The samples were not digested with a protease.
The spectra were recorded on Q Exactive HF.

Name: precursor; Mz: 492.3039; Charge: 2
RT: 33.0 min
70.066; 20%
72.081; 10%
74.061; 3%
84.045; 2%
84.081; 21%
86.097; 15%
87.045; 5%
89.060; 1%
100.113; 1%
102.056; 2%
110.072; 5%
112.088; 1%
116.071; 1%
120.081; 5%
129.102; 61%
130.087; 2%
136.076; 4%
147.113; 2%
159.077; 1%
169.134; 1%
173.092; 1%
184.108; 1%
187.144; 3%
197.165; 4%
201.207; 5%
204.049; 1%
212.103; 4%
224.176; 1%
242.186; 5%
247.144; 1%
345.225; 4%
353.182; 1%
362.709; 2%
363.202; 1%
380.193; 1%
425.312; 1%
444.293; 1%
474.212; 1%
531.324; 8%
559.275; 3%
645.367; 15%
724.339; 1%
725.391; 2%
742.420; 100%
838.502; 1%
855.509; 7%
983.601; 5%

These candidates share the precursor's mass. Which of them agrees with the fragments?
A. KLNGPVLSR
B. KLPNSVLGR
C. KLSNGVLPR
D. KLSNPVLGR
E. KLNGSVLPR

Answer: B
Totals of matched b and y ions: 3 for A, 7 for B, 3 for C, 5 for D and 3 for E.

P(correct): 95%
Assignments: 742.420 = y7; 84.081 = immonium K-NH3; 70.066 = immonium P; 86.097 = immonium L/I; 645.367 = y6; 72.081 = immonium V; 531.324 = y5; 855.509 = y8; 242.186 = b2; 983.601 = precursor; 345.225 = y3; 212.103 = PN internal; 725.391 = y7-NH3; 362.709 = y7-H2O^2; 363.202 = y7-NH3^2; 224.176 = b2-H2O; 444.293 = y4; 184.108 = PN-CO internal; 112.088 = immonium R-NH3